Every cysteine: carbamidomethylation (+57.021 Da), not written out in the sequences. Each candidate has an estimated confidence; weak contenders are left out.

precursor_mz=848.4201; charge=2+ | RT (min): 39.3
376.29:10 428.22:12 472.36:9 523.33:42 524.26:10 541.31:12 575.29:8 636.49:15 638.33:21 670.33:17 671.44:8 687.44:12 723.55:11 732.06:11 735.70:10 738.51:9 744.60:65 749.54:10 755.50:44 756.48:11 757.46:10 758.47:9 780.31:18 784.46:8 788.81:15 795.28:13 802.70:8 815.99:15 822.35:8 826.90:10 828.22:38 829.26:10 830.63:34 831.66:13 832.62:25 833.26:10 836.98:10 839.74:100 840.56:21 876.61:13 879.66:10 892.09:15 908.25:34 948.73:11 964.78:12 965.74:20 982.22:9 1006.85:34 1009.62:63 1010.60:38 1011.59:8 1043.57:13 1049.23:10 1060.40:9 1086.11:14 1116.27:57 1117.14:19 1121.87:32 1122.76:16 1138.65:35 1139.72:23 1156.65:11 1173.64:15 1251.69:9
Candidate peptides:
  QNSDIEPYLIFSNR: 99%
Modifications: none
Calculated mass: 1694.8264 Da
Intensity explained: 38%
Bonds covered: 7 of 13
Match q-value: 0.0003
Source protein: Low-density lipoprotein receptor-related protein 2 (LRP2, F6ZGI6)
Location: 3199-3212
Precursor neutral mass: 1694.826 Da
Stretches of unproven order: Q1-D4, P7-Y8, S12-R14
Fragment annotation:
precursor-H2O++ 839.74
y8 1009.62
y4 523.33
y8 isotope 1010.60
y9 1138.65
y9 isotope 1139.72
b6-NH3 670.33
b10 1173.64
y5 636.49
b9-NH3 1043.57
b4-NH3 428.22
b6 687.44
b5-NH3 541.31
b10-NH3 1156.65
y4 isotope 524.26
y3 376.29
y6 749.54
b9 1060.40
y10 1251.69
b7 or y13++ 784.46
b6-NH3 isotope 671.44

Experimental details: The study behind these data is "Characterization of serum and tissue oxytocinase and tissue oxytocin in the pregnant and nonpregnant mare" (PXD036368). Biological source: Equus caballus. Cleaved with trypsin. For these measurements the instrument was Orbitrap Fusion. The fragment scans are low resolution (about ±0.5 m/z).